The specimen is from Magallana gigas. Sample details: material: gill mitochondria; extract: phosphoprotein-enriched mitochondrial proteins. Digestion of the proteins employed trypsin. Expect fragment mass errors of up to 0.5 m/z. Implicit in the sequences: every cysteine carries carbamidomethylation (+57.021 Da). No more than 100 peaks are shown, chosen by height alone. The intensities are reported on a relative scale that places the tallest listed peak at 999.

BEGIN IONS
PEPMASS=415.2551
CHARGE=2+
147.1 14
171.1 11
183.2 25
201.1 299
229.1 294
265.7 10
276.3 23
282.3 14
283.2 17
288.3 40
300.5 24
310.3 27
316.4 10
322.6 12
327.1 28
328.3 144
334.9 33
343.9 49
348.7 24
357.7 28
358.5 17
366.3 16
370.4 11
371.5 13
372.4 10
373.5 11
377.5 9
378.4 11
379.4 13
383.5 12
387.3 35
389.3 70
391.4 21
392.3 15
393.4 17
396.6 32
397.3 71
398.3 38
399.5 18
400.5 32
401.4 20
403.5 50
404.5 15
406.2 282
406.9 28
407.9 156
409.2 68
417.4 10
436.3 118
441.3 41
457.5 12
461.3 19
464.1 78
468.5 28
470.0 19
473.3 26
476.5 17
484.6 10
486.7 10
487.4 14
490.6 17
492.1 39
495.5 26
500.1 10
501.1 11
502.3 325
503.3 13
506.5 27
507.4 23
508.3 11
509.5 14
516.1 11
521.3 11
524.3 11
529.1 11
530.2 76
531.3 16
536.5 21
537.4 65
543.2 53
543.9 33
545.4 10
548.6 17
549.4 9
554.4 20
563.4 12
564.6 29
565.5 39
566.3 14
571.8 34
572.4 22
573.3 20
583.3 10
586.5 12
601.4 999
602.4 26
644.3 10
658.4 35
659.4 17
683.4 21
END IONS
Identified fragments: 201.1 a2, 229.1 b2, 276.3 y2, 310.3 b3-H2O, 328.3 b3, 389.3 y3, 406.2 prec-H2O²⁺, 441.3 b4, 502.3 y4, 503.3 y4 iso1, 554.4 b5, 601.4 y5, 602.4 y5 iso1, 683.4 b6
Best hit: DLVILEK
Posterior probability: 0.99
Other possibilities: none found
Mods: none | Molecular formula: C38H68N8O12 | Theoretical neutral mass: 828.4957 Da | Error: -0.0 ppm | Matched intensity: 54% | Observed mass: 828.496 Da | Order not fixed by the main ion series: D1-L2